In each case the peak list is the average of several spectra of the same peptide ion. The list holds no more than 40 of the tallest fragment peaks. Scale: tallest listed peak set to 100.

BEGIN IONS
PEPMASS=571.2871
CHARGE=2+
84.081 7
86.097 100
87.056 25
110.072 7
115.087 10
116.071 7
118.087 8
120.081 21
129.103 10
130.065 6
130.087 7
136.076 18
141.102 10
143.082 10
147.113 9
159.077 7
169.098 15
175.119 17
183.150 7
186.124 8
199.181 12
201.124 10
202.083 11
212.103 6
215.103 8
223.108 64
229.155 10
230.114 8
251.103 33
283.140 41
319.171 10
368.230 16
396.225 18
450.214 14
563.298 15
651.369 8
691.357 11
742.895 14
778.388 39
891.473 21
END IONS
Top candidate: SYLSQLMSGR (confidence 99%)
Chemical formula: C48H80N14O16S; Bond coverage: 7 of 9; Order not shown by the fragments: S1-Y2, S8-G9
Marked peaks:
L/I immonium 86.097
Y immonium 136.076
y1 175.119
LS internal 201.124
a2 223.108
b2 251.103
y3 319.171
y4 450.214
y5 563.298
y6 691.357
y7 778.388
y8 891.473

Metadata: The biological material was derived from Escherichia coli. Fragment ions were generated by HCD.